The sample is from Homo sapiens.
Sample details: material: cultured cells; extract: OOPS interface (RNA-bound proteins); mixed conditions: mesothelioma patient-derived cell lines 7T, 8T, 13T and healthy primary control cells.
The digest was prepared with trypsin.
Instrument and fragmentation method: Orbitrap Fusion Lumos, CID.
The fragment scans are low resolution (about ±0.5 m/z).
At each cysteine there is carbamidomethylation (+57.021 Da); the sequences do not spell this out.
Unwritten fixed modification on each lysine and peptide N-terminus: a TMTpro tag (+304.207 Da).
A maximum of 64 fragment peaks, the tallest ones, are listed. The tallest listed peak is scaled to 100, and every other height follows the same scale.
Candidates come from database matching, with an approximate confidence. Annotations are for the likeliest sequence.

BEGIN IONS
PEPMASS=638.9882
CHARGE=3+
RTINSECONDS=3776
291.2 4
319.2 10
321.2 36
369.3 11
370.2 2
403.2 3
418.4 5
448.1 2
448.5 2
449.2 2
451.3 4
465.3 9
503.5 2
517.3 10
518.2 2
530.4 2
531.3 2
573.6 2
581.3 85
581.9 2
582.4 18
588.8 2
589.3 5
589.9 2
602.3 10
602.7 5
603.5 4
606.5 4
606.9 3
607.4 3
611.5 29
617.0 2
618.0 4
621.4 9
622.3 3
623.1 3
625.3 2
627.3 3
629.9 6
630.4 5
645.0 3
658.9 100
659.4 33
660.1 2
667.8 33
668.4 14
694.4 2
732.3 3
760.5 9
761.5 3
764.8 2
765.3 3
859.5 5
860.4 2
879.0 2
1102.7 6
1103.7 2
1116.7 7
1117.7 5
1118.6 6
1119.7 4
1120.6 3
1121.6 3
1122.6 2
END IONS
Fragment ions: y3 = 369.3, y5 = 581.3, y6 = 694.4, b1 = 465.3, b4 = 732.3, b9++ = 611.5, b10++ = 667.8, b10-H2O++ = 658.9, b9-H2O++ or b3-NH3 = 602.3, y3 13C = 370.2
Match: CPGLSGEDTIPDPPR
Certainty: very likely
Calculated mass: 1913.9478 Da; Intensity explained: 50%; Bonds covered: 5 of 14; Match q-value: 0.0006; Protein match: Leucine-rich repeat neuronal protein 4 (LRRN4, Q8WUT4); Location: 570-584; Observed mass: 1913.943 Da; Stretches of unproven order: P2-L4, S5-T9, P11-D12, P13-R15